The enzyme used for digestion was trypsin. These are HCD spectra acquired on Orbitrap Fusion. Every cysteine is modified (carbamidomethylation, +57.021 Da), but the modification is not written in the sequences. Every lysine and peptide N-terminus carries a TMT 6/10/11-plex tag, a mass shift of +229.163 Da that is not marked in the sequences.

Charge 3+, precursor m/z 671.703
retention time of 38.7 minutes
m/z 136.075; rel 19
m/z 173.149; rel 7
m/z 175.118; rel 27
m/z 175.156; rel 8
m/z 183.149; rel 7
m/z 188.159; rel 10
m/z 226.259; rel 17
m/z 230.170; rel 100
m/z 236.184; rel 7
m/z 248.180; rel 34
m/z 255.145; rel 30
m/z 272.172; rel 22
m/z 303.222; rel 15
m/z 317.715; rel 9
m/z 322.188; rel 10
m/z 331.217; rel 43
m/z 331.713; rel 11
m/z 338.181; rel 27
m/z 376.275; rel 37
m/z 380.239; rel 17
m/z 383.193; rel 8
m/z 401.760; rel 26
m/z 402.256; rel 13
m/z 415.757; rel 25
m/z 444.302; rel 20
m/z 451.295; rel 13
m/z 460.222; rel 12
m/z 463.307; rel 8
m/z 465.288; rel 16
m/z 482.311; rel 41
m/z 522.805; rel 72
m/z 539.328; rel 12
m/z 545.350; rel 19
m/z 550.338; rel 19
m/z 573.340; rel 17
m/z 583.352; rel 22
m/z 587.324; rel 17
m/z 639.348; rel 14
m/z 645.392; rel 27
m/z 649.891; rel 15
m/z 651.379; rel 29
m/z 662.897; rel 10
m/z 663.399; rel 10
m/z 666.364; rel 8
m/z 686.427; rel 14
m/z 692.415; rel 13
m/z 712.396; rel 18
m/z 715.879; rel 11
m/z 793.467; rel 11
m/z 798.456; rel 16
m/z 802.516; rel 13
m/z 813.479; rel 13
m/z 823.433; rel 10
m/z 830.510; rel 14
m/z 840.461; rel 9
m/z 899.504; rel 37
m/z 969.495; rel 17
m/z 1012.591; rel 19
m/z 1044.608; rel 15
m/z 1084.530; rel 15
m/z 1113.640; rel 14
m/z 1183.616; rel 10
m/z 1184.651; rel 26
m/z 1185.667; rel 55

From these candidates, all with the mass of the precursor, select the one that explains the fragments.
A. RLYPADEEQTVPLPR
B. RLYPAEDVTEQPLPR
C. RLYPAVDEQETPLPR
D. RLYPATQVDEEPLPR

C, namely RLYPAVDEQETPLPR.

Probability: 99%
Peak assignments:
| m/z | ion |
|---|---|
| 136.075 | imm. Y |
| 175.118 | y1+ |
| 230.170 | whole tag |
| 255.145 | y2-NH3+ |
| 272.172 | y2+ |
| 331.713 | b3++ |
| 380.239 | b4++ |
| 383.193 | internal PAVD |
| 415.757 | b5++ |
| 465.288 | b6++ |
| 482.311 | y4+ |
| 522.805 | b7++ |
| 583.352 | y5+ |
| 587.324 | b8++ |
| 645.392 | b3-NH3+ |
| 712.396 | y6+ |
| 715.879 | b10++ |
| 802.516 | a5+ |
| 813.479 | b5-NH3+ |
| 823.433 | y7-NH3+ |
| 830.510 | b5+ |
| 840.461 | y7+ |
| 969.495 | y8+ |
| 1044.608 | b7+ |
| 1084.530 | y9+ |
| 1183.616 | y10+ |